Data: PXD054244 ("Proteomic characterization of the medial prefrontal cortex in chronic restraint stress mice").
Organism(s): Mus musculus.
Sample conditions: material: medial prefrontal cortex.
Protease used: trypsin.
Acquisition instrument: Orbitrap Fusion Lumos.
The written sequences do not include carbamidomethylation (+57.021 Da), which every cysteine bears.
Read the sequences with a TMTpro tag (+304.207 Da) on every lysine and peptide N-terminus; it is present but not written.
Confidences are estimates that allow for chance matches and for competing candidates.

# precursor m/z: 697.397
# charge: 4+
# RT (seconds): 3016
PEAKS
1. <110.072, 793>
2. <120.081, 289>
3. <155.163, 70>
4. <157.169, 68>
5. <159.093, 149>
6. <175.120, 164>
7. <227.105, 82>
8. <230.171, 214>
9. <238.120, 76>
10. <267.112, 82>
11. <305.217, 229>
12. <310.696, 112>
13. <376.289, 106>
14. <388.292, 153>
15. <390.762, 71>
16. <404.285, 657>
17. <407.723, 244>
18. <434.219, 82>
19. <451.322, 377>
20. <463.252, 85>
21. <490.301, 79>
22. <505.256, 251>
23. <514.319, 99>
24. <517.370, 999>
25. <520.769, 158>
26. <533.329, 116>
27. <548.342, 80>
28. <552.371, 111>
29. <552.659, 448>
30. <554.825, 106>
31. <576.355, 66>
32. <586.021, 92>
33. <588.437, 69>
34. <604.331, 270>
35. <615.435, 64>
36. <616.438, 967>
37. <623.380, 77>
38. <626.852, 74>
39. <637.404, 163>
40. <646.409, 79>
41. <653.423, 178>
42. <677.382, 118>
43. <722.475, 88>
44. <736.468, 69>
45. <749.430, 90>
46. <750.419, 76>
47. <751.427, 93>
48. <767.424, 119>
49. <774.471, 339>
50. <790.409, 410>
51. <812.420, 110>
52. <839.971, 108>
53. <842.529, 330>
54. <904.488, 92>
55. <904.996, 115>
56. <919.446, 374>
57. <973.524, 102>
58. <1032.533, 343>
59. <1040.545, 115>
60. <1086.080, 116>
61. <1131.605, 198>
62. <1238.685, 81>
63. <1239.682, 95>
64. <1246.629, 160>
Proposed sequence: VLVPEHEKDVLEWVACVR - 0.99
Modified residues: only the fixed ones | Calculated mass: 2785.5446 Da | Backbone bonds with an ion: 15 of 17 | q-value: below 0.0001 | Source protein: Prolyl endopeptidase (Prep, Q9QUR6) | Position in protein: 328-345 | Order taken from the database: P4-E5, C16-V17
Assigned peaks:
immonium H 110.072
immonium W 159.093
y1 175.120
internal-PE 227.105
internal-EH 267.112
tag ion 305.217
a1 376.289
b1 404.285
y3 434.219
b6^2+ 490.301
y4 505.256
b8^3+ 514.319
b2 517.370
internal-KD 548.342
b9^3+ 552.659
b7^2+ 554.825
a3 588.437
y5 604.331
b3 616.438
b11^3+ 623.380
internal-EKD 677.382
y6 790.409
y11^2+ 839.971
b5 842.529
y12^2+ 904.488
y12^2+ M+1 904.996
y7 919.446
y8 1032.533
y15^2+ 1086.080
y9 1131.605
y10 1246.629